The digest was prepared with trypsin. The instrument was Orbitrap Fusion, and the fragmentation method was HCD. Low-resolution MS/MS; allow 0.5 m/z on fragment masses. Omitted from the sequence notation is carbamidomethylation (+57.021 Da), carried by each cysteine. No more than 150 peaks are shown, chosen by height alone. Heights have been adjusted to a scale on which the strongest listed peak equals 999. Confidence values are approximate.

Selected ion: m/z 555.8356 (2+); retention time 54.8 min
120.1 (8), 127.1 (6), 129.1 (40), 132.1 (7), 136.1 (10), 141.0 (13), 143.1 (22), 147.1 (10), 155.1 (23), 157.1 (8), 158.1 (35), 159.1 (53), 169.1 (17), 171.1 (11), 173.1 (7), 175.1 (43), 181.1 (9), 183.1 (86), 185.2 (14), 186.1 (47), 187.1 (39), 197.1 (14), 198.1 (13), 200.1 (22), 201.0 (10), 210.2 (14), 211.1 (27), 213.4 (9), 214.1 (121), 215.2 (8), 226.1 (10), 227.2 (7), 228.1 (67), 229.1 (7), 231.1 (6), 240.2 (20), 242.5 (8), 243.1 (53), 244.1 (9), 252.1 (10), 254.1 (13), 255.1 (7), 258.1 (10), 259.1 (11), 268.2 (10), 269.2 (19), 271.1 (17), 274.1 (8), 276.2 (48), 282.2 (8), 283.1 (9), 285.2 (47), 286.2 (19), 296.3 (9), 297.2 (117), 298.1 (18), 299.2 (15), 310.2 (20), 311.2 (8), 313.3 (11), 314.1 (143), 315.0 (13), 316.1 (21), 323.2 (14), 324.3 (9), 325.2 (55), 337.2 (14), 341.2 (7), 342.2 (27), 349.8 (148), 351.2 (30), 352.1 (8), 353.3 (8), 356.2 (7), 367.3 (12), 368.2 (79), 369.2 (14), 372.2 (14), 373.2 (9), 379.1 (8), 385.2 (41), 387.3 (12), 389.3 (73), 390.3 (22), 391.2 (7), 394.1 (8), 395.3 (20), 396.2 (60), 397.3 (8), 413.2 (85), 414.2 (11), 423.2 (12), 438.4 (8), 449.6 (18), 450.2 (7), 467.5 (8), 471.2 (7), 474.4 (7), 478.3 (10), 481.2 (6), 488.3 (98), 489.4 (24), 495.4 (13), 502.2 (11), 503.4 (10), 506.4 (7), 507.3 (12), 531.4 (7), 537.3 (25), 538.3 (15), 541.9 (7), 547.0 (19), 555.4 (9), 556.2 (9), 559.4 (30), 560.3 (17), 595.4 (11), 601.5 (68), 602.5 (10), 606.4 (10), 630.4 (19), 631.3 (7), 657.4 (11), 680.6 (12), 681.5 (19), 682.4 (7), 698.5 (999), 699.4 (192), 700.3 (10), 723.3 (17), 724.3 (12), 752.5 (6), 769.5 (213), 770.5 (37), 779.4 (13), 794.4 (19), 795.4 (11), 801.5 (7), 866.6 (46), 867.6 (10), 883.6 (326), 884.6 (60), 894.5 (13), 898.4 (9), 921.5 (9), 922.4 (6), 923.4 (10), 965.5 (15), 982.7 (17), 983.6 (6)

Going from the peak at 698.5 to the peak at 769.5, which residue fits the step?
A gap of 71.0 fits alanine (A), residue mass 71.0.

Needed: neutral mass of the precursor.
1109.657 Da, calculated as (m/z − 1.00728) × 2.

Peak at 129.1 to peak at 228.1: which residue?
The residue matching the gap of 99.0 is valine (V), residue mass 99.1.

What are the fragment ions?
b2 = 129.1; y1-NH3 = 158.1; y1 = 175.1; a3 = 200.1; b3-NH3 = 211.1; b3 = 228.1; y2 = 276.2; a4 = 314.1; b4-NH3 = 325.2; b4 = 342.2; y6^2 = 349.8; y3 = 389.3; y3 13C = 390.3; b5-NH3 = 396.2; b5-NH3 13C = 397.3; b5 = 413.2; b5 13C = 414.2; y4 = 488.3; y4 13C = 489.4; y5 = 601.5; y5 13C = 602.5; y6 = 698.5; y6 13C = 699.4; y7 = 769.5; y7 13C = 770.5; y8-NH3 = 866.6; y8-NH3 13C = 867.6; y8 = 883.6; y8 13C = 884.6

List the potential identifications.
GAVNAPIVLTR
Estimated probability: 99%